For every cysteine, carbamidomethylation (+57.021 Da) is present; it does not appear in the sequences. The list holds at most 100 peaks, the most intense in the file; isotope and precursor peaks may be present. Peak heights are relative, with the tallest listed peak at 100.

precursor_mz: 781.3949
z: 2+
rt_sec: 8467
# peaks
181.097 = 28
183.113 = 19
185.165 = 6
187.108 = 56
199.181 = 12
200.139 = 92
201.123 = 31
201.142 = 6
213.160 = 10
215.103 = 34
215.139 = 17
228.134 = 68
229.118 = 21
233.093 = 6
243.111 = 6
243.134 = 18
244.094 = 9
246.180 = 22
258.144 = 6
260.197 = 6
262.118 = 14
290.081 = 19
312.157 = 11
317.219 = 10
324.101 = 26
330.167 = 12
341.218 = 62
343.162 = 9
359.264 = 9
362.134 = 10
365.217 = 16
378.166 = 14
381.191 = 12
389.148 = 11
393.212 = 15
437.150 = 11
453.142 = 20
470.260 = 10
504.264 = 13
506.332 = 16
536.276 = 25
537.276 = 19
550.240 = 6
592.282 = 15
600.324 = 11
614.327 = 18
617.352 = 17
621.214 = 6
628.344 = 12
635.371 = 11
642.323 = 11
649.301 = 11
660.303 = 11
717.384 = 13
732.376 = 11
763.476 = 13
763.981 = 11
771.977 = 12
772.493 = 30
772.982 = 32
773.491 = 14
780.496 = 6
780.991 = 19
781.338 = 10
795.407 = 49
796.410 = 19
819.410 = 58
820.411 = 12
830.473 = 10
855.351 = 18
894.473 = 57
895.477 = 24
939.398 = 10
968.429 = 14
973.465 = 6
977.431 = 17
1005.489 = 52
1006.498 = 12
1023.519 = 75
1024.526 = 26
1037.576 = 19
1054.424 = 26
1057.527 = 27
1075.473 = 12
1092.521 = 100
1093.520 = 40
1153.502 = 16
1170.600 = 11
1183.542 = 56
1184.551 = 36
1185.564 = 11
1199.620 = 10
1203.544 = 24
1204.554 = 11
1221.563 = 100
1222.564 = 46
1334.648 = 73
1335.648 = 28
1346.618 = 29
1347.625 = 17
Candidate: NLLESWSDLDELK, very high
Mods: none
Error: +5.2 ppm
Measured neutral mass: 1560.775 Da
Labelled peaks: 260.20 [y2 +LK] | 504.26 [y4 +DE] | 617.35 [y5 +L] | 732.38 [y6 +D] | 819.41 [y7 +S] | 1005.49 [y8 +W] | 1092.52 [y9 +S] | 1221.56 [y10 +E] | 1334.65 [y11 +L] | 228.13 [b2 +NL] | 341.22 [b3 +L] | 470.26 [b4 +E] | 600.32 [y5-17] | 1203.54 [y10-18] | 200.14 [a2] | 312.16 [int. LES-18] | 330.17 [int. LES] | 389.15 [int. WSD] | 201.14 [a2 M+1] | 820.41 [y7 M+1] | 1006.50 [y8 M+1] | 1093.52 [y9 M+1] | 1204.55 [y10-18 M+1] | 1222.56 [y10 M+1] | 1335.65 [y11 M+1]

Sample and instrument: Biological source: Homo sapiens. Experimental condition: run type: fraction series; material: cell lysate tryptic digest; method: 2D SCX-RP UHPLC-MS/MS, long gradients; fraction: SCX 10 mM salt step. Frag. method: HCD.